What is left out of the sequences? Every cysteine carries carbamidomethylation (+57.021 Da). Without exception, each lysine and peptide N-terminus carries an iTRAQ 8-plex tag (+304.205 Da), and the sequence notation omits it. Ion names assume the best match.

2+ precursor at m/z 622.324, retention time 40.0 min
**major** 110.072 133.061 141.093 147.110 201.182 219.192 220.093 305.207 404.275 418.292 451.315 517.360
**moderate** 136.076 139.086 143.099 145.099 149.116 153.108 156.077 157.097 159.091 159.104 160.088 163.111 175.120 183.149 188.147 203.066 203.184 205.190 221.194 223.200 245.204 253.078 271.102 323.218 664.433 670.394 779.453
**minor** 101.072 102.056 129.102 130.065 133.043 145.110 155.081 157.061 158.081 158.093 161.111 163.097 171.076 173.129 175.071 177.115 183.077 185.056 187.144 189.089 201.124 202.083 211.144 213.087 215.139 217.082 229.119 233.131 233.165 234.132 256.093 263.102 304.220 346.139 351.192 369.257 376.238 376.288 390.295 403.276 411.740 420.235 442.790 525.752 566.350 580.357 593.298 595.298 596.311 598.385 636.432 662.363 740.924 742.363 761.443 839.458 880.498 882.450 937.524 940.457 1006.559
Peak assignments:
b(1)+	404.28
b(2)+	517.36
y(1)+	133.06
y(2)+	220.09
b(4)+	779.45
y(2)-NH3+	203.07
b(3)+	664.43
a(1)+	376.29
b(6)+	937.52
y(2)-H2O+	202.08
b(7)-H2O+	1006.56
y(4)-H2O+	346.14
b(5)+	880.50
b(4)-H2O+	761.44
a(3)+	636.43
Rank 1: VIFDTGSSN (0.99)
PTMs: only the fixed ones; Chemical formula: C47[13C]7H86N13[15N]O19; Calculated monoisotopic mass: 1242.6399 Da; Observed mass: 1242.633 Da; Termini: one end was not made by the enzyme; Order not shown by the fragments: none

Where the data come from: Organism: Penaeus vannamei. The sample: material: hepatopancreas; treatment: white spot syndrome virus infection; time: 12 h post infection. The protease used was trypsin. Acquisition instrument: Q Exactive HF.